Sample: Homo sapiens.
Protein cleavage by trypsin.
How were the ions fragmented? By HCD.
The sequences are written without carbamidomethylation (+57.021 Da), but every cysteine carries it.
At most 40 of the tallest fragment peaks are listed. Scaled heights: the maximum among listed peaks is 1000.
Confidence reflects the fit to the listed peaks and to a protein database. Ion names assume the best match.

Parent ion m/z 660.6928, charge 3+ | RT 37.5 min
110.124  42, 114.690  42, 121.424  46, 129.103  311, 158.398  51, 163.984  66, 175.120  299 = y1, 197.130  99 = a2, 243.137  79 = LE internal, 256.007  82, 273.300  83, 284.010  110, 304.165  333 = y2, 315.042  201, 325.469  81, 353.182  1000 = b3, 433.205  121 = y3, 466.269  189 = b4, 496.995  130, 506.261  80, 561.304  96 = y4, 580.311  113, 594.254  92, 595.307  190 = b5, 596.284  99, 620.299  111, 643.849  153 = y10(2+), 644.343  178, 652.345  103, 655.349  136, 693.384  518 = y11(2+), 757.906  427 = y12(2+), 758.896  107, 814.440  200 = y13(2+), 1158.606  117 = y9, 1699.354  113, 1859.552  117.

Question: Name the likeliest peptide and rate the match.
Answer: [Gln->pyro-Glu]-QLQLEVKNQQNIKEER
Probability correct: 99%